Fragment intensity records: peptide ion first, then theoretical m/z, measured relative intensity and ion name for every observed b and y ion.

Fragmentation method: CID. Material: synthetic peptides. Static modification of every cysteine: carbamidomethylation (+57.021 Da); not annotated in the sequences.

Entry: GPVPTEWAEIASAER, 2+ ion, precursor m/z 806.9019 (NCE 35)
'254.150','1' [b3]
'304.162','1' [y2]
'351.203','1' [b4]
'375.199','2' [y3]
'388.201','1' [y7^2]
'423.719','1' [y8^2]
'452.250','1' [b5]
'462.231','8' [y4]
'533.268','8' [y5]
'581.280','2' [y10^2]
'581.293','2' [b6]
'631.804','1' [y11^2]
'646.352','6' [y6]
'680.331','100' [y12^2]
'729.865','6' [y13^2]
'767.372','2' [b7]
'775.394','8' [y7]
'778.391','1' [y14^2]
'838.409','1' [b8]
'846.432','12' [y8]
'967.452','2' [b9]
'1032.511','15' [y9]
'1080.536','2' [b10]
'1151.573','3' [b11]
'1161.553','5' [y10]
'1238.605','1' [b12]
'1262.601','3' [y11]
'1309.642','1' [b13]
'1359.654','24' [y12]
'1438.685','1' [b14]
'1458.722','1' [y13]

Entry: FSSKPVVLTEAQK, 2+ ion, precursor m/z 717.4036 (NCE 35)
'235.108','3' [b2]
'275.171','2' [y2]
'322.140','2' [b3]
'323.682','1' [b6^2]
'345.195','5' [y6^2]
'346.208','5' [y3]
'444.263','1' [y8^2]
'450.235','6' [b4]
'475.251','4' [y4]
'547.287','3' [b5]
'556.837','8' [y10^2]
'576.299','13' [y5]
'600.353','10' [y11^2]
'644.351','9' [b12^2]
'646.356','6' [b6]
'689.383','24' [y6]
'745.424','8' [b7]
'788.451','6' [y7]
'858.508','6' [b8]
'887.520','4' [y8]
'959.556','1' [b9]
'984.572','100' [y9]
'1088.599','2' [b10]
'1112.667','2' [y10]
'1159.636','2' [b11]
'1199.699','1' [y11]
'1286.731','2' [y12]
'1287.694','1' [b12]

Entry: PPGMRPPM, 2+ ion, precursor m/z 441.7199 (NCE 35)
'150.058','1' [y1]
'195.113','1' [b2]
'247.111','3' [y2]
'252.134','1' [b3]
'270.142','1' [b5^2]
'316.156','1' [y5^2]
'318.668','2' [b6^2]
'344.164','5' [y3]
'344.667','5' [y6^2]
'367.194','2' [b7^2]
'383.175','1' [b4]
'393.193','100' [y7^2]
'500.265','1' [y4]
'539.276','2' [b5]
'631.305','1' [y5]
'636.329','1' [b6]
'688.327','12' [y6]
'733.381','1' [b7]
'785.380','21' [y7]